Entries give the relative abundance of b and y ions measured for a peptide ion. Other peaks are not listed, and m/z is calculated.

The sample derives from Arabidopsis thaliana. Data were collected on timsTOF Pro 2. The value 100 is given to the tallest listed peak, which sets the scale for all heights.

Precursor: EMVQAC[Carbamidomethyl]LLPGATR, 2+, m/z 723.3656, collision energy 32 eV
    261.090 <56> "b2"
    360.159 <43> "b3"
    488.217 <22> "b4"
    501.278 <100> "y5"
    559.254 <34> "b5"
    614.362 <46> "y6"
    719.285 <41> "b6"
    727.446 <50> "y7"
    832.369 <56> "b7"
    887.477 <60> "y8"
    945.453 <12> "b8"
    958.514 <60> "y9"
    1086.572 <32> "y10"
    1185.641 <8> "y11"

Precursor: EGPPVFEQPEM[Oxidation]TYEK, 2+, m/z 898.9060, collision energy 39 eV
    439.219 <75> "y3"
    480.245 <100> "b5"
    540.266 <52> "y4"
    627.314 <60> "b6"
    687.302 <79> "y5"
    756.356 <54> "b7"
    884.415 <7> "b8"
    913.397 <50> "y7"
    1041.456 <61> "y8"
    1170.498 <52> "y9"
    1317.567 <75> "y10"
    1416.635 <58> "y11"
    1513.688 <60> "y12"
    1521.657 <61> "b13"

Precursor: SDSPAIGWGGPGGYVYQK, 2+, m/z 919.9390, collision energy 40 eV
    387.151 <63> "b4"
    438.235 <100> "y3"
    458.188 <75> "b5"
    537.303 <39> "y4"
    571.272 <89> "b6"
    628.294 <94> "b7"
    700.366 <28> "y5"
    814.373 <28> "b8"
    911.462 <52> "y8"
    928.416 <42> "b10"
    1025.505 <54> "y10"
    1211.584 <46> "y11"
    1268.606 <57> "y12"

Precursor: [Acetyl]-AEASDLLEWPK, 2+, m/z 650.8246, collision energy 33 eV
    243.098 <43> "b2"
    314.135 <100> "b3"
    430.245 <44> "y3"
    516.194 <89> "b5"
    559.287 <13> "y4"
    629.278 <57> "b6"
    672.372 <41> "y5"
    742.362 <59> "b7"
    785.456 <7> "y6"
    871.404 <33> "b8"
    900.483 <89> "y7"
    987.515 <40> "y8"
    1058.552 <49> "y9"